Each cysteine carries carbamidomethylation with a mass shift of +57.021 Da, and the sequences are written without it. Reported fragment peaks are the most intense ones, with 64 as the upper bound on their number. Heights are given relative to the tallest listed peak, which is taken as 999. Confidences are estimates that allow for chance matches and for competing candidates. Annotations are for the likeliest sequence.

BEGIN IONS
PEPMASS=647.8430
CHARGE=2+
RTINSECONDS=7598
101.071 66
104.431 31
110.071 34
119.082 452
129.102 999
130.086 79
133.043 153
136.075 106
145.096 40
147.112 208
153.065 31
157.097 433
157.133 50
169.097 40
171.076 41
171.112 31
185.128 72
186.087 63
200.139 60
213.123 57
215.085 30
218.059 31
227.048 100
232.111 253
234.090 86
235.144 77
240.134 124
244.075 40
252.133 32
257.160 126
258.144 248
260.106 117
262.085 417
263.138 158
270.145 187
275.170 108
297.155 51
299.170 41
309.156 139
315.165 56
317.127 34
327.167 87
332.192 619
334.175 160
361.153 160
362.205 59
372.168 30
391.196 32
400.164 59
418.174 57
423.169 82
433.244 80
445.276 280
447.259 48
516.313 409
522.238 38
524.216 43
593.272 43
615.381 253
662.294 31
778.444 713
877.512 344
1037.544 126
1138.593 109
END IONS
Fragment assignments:
147.112 y1
275.170 y2
332.192 y3
445.276 y4
516.313 y5
615.381 y6
778.444 y7
877.512 y8
1037.544 y9
1138.593 y10
157.097 b2
258.144 b3
418.174 b4
130.086 y1-NH3
257.160 y2-H2O
315.165 y3-NH3
240.134 b3-H2O
400.164 b4-H2O
662.294 b6-H2O
129.102 a2
157.133 internal AI-CO
171.112 internal VA
185.128 internal AI
186.087 internal GQ
232.111 internal CV-CO
234.090 internal TC-CO
235.144 internal VY-CO
244.075 internal TC-H2O
260.106 internal CV
262.085 internal TC
263.138 internal VY
299.170 internal IGQ
334.175 internal YVA
361.153 internal VTC
362.205 internal VYV
423.169 internal CVY
433.244 internal VYVA
447.259 internal YVAI
522.238 internal CVYV
524.216 internal TCVY
101.071 Imm-Q
133.043 Imm-C(cam)
136.075 Imm-Y
Interpretation: GVTCVYVAIGQK - 99%
PTMs: only the fixed ones | Formula: C57H95N15O17S | Matched intensity: 83% | Source protein: ATP synthase subunit alpha (atpA, Q7WEM7) | Order not fixed by the main ion series: G1-V2

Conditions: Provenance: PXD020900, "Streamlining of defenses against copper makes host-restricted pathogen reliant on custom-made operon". The material is from Bordetella bronchiseptica. Recorded for this sample: material: cells; medium: Stainer-Scholte medium. The proteins underwent trypsin digestion. Data acquired on Q Exactive.